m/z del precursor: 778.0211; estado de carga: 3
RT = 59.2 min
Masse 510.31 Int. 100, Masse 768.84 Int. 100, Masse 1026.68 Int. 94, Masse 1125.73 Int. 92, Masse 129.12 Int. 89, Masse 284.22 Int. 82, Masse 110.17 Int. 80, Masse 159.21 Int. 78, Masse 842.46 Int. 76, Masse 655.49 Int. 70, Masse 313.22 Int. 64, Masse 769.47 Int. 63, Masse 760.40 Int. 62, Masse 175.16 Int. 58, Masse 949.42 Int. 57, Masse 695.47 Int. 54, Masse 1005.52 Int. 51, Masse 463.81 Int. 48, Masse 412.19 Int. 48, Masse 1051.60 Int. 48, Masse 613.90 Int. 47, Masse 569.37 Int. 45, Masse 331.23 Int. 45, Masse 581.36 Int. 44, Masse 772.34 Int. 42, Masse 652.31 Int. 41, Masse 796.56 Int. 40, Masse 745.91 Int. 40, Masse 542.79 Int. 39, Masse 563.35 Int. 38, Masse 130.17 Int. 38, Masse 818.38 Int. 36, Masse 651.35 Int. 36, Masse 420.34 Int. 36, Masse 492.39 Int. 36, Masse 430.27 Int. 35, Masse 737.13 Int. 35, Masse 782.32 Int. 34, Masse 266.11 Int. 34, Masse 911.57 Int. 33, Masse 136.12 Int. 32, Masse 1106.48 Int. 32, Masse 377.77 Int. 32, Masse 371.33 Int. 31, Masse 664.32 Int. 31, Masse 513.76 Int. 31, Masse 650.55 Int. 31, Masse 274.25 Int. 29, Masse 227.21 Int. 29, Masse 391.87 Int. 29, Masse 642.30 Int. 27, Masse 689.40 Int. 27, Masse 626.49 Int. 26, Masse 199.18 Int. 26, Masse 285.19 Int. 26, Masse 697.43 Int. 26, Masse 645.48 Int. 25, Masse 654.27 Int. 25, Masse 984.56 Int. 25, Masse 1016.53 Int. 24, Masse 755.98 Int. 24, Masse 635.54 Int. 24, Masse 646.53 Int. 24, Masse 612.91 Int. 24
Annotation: 284.22 (y2 +HK) | 510.31 (y4 +PE) | 581.36 (y5 +A) | 695.47 (y6 +N) | 842.46 (y7 +F) | 1005.52 (y8 +Y) | 1106.48 (y9 +T) | 697.43 (y17^3) | 645.48 (b6) | 782.32 (b7 +H) | 391.87 (b7^2) | 420.34 (b8^2 +G) | 613.90 (b11^2 +SWN) | 664.32 (b12^2 +T) | 745.91 (b13^2 +Y) | 129.12 (y1-H2O) | 563.35 (y14^3 or y5-H2O) | 772.34 (precursor-H2O^3) | 110.17 (imm H) | 136.12 (imm Y) | 159.21 (imm W)
Peptide matches:
1. KGGSEWHGSWNTYFNAPEHK 0.99
Chemical formula: C106H142N30O31 | Error: -1.8 ppm | Share of listed intensity explained: 37%

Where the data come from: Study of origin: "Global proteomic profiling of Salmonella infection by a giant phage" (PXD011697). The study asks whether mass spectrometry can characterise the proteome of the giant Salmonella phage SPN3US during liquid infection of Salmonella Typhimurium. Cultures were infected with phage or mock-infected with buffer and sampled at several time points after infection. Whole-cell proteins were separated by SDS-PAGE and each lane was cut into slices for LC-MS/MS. Sample details: organism: Salmonella enterica serovar Typhimurium; material: cells; medium: M9CA medium with glucose. The sample was digested using trypsin. Instrument: Orbitrap Fusion Lumos. Fragment masses are of low resolution, good to about 0.5 m/z.